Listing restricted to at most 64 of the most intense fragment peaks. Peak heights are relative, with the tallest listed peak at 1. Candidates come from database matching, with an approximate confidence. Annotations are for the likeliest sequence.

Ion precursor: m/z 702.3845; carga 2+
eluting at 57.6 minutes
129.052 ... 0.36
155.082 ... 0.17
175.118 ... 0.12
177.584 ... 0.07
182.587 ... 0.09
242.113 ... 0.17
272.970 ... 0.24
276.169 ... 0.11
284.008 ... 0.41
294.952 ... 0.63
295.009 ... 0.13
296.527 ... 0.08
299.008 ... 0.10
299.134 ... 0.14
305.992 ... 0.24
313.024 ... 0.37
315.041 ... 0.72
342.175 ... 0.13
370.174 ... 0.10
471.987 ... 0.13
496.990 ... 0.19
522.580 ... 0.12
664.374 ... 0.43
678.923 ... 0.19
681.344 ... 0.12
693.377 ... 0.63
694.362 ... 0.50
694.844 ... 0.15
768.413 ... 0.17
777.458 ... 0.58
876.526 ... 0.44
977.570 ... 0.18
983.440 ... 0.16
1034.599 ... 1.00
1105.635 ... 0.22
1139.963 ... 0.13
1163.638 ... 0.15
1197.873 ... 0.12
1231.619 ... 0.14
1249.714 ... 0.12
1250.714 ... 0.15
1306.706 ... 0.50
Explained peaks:
175.118  y(1)
276.169  y(2)
664.374  y(5)
777.458  y(6)
876.526  y(7)
977.570  y(8)
1034.599  y(9)
1105.635  y(10)
1306.706  y(13)
155.082  b(2)
242.113  b(3)
299.134  b(4)
370.174  b(5)
342.175  a(5)
693.377  precursor-H2O^2+
Candidate peptides:
#1 PGSGAGTVLQFLTR (prob. 99%)
Molecular formula: C62H102N18O19; Calculated monoisotopic mass: 1402.7569 Da; Error: -1.7 ppm; Matched intensity: 45%; Cleavages seen: 11 of 13; Protein match: Voltage-dependent calcium channel beta subunit-associated regulatory protein (CBARP, Q8N350); Position in protein: 280-293; Organism: Homo sapiens

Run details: The analysed material came from Homo sapiens. Ions fragmented via HCD.